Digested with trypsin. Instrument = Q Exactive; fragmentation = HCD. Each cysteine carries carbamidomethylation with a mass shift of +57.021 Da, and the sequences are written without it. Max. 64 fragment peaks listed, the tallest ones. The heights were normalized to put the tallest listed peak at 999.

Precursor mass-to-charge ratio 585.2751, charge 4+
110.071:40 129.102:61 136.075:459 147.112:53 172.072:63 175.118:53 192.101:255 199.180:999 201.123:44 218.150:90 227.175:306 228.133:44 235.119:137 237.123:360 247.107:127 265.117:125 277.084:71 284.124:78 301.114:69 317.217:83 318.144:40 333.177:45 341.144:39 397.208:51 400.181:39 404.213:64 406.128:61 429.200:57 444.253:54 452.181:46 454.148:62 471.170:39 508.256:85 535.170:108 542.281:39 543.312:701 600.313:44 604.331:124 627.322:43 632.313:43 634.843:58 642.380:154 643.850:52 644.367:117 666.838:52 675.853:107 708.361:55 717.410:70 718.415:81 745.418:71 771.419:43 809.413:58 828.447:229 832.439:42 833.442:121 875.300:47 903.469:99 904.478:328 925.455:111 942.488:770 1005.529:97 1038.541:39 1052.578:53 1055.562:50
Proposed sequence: M[Oxidation]EEEPADGIPHGHITSLSVM[Oxidation]R
Assignment confidence: 90%
Modified residues: oxidation on M1 and oxidation on M20
Elemental formula: C97H156N28O35S2
Calculated mass: 2337.0729 Da
Mass error: -0.7 ppm
Backbone bonds with an ion: 10 of 20
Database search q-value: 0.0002
Protein: N-acetyltransferase domain-containing protein (BJF96_g2647, A0A2J8CBJ6)
Protein positions: 69-89
Organism: Verticillium dahliae
Precursor neutral mass: 2337.071 Da
Residues the ladder does not order: M1-E2, P5-G8, H11-I14, S16-L17, S18-M20
Identified fragments: 175.118 is y1 | 508.256 is y4 | 708.361 is y6 | 809.413 is y7 | 627.322 is y11++ | 675.853 is y12++ | 277.084 is b2 | 406.128 is b3 | 535.170 is b4 | 875.300 is b8 | 444.253 is y4-CH4SO | 644.367 is y6-CH4SO | 745.418 is y7-CH4SO | 904.478 is y8-H2O | 1052.578 is y10-CH4SO | 643.850 is y12-CH4SO++ | 666.838 is y12-H2O++ | 471.170 is b4-CH4SO | 110.071 is immonium H